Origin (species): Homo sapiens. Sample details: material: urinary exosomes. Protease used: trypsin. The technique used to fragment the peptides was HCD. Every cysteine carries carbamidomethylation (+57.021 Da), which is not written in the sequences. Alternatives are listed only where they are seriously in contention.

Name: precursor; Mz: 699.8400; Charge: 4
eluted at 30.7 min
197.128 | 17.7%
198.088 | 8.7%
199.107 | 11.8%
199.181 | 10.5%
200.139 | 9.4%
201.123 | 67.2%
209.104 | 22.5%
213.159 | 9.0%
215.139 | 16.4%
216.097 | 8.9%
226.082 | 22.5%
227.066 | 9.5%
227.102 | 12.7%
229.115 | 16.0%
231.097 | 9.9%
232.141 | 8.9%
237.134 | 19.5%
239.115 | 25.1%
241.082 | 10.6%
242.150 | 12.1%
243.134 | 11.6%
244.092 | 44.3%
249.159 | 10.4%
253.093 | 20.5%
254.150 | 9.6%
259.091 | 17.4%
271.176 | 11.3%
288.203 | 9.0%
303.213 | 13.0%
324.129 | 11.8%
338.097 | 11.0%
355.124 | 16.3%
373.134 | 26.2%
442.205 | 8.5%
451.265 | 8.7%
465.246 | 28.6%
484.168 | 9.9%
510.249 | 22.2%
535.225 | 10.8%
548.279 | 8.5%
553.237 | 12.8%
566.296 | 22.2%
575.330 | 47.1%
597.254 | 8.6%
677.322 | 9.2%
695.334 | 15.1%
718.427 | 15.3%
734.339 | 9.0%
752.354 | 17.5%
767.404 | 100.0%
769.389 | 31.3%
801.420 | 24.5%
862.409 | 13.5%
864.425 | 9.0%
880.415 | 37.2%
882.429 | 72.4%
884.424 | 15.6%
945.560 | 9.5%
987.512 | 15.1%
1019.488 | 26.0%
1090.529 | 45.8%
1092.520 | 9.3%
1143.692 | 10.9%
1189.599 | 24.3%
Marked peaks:
- 288.203: y(2)
- 451.265: y(3)
- 767.404: y(7)
- 882.429: y(8)
- 1019.488: y(9)
- 510.249: y(9)++
- 1090.529: y(10)
- 1189.599: y(11)
- 229.115: b(2)
- 465.246: b(4)
- 566.296: b(5)
- 695.334: b(6)
- 752.354: b(7)
- 880.415: b(8)
- 677.322: b(18)+++
- 271.176: y(2)-NH3
- 864.425: y(8)-H2O
- 548.279: b(5)-H2O
- 734.339: b(7)-H2O
- 862.409: b(8)-H2O
- 201.123: a(2)
- 198.088: int(GSA-H2O)
- 209.104: int(AH)
- 213.159: int(LV)
- 215.139: int(EI-CO)
- 216.097: int(GSA)
- 231.097: int(TE)
- 237.134: int(VH)
- 239.115: int(HT)
- 241.082: int(EE-H2O)
- 242.150: int(QL)
- 243.134: int(EI)
- 244.092: int(QN(deam))
- 253.093: int(HD)
- 259.091: int(EE)
- 324.129: int(AHD)
- 355.124: int(QN(deam)E-H2O)
- 373.134: int(QN(deam)E)
Possible sequences:
1. DLVHTEGQLQN(deam)EEIVAHDGSATYLR (55%)
2. DLVHTEGQLQ(deam)NEEIVAHDGSATYLR (40%)
3. DLVHTEGQLQNEEIVAHDGSATYLR isolated at M+1 (5%)
Protein match: Intraflagellar transport protein 25 homolog (IFT25, Q9Y547) | Protein positions: 92-116 | Measured neutral mass: 2795.331 Da